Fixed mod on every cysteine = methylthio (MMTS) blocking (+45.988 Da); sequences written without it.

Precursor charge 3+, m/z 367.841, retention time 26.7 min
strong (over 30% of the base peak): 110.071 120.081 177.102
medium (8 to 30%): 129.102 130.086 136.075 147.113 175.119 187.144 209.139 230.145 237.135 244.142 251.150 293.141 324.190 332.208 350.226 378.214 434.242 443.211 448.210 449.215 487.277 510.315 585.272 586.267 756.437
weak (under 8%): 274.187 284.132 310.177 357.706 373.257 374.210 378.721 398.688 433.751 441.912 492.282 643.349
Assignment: GFTCHHVVR
Match confidence: very strong, 99%
Modified residues: only the fixed ones; Molecular formula: C47H72N16O11S2; Explained intensity: 50%; Bonds covered: 7 of 8
What each peak is:
ion	m/z
imm H	110.071
imm F	120.081
y1	175.119
a2	177.102
int HV-CO	209.139
int HV	237.135
y2	274.187
y5++	324.190
y3	373.257
y6++	398.688
y7++	449.215
y4	510.315

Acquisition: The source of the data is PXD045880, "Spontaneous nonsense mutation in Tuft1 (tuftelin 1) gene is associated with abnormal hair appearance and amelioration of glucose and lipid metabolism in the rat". Origin (species): Rattus norvegicus. The study asks how a spontaneous nonsense mutation in the Tuft1 gene, found in the BXH6 recombinant inbred rat strain, affects glucose and lipid metabolism. Liver proteomes of four wild-type and four Tuft1 mutant BXH6 rats were compared by label-free DDA proteomics. The sample: strain: BXH6 recombinant inbred; material: liver; genotype: Tuft1 nonsense mutant. Digestion enzyme: trypsin. Acquisition: HCD on Orbitrap Exploris 480.